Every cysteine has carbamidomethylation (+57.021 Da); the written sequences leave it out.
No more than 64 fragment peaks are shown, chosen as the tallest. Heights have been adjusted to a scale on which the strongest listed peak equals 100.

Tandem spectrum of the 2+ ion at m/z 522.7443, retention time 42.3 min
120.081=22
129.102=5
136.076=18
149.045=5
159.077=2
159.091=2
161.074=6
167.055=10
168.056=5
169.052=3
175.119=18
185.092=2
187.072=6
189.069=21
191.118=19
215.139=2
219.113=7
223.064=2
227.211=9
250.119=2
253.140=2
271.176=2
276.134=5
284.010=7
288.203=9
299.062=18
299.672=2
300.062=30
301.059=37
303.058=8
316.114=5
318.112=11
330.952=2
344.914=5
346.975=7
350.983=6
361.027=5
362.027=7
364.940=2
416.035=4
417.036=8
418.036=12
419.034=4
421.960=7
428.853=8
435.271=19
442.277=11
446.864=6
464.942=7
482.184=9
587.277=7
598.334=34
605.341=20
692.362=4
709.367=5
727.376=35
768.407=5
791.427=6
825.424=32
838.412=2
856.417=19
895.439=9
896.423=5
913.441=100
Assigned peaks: 120.081 is Imm-F | 136.076 is Imm-Y | 159.077 is internal-GE-CO | 161.074 is a2 | 175.119 is y1 | 187.072 is internal-GE | 189.069 is b2 | 271.176 is y2-NH3 | 288.203 is y2 | 299.672 is y4^2 | 316.114 is internal-GEE | 318.112 is b3 | 435.271 is y3 | 598.334 is y4 | 709.367 is y5-H2O | 727.376 is y5 | 838.412 is y6-H2O | 856.417 is y6 | 895.439 is y7-H2O | 896.423 is y7-NH3 | 913.441 is y7
Peptide candidates: {"MGEEYFLR": "firm, 99%"}
Mass error: -0.5 ppm | Bond coverage: 7 of 7 | Stretches of unproven order: none

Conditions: The sample was sourced from Homo sapiens. The protease used was trypsin. The peptide ions were fragmented by HCD.